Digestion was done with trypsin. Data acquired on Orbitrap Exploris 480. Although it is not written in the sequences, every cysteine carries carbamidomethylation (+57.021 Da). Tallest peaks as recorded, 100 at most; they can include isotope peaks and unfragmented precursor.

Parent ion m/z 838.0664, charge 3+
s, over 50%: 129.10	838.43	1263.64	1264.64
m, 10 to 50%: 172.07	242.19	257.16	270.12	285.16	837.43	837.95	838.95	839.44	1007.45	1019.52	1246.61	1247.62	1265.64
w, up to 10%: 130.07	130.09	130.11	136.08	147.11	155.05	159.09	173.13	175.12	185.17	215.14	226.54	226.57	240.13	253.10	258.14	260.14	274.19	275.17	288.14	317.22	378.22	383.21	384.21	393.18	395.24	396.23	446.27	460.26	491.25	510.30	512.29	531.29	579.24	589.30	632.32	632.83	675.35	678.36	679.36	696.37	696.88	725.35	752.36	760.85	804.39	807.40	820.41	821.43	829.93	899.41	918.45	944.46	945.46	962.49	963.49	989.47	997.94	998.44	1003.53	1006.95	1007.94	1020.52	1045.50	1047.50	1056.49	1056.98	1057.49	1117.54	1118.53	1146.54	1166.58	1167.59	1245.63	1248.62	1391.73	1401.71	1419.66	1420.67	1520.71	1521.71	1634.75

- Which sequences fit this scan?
  WTIVGGTYNTGDTTTHEFGAEVR
Confidence in the match: very strong

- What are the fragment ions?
  Imm-Y = 136.08; Imm-W = 159.09; y1 = 175.12; y2-NH3 = 257.16; a2 = 260.14; b2-H2O = 270.12; y2 = 274.19; b2 = 288.14; b3-H2O = 383.21; b3-H2O iso1 = 384.21; y5 = 531.29; y6 = 678.36; y14²⁺ = 760.85; y7 = 807.40; y16²⁺ = 899.41; y8 = 944.46; y8 iso1 = 945.46; y19-H2O²⁺ = 997.94; y19-NH3²⁺ = 998.44; y19²⁺ = 1006.95; y19²⁺ iso1 = 1007.45; y9 = 1045.50; y20²⁺ = 1056.49; y13 = 1419.66; y13 iso1 = 1420.67; y14 = 1520.71; y14 iso1 = 1521.71; y15 = 1634.75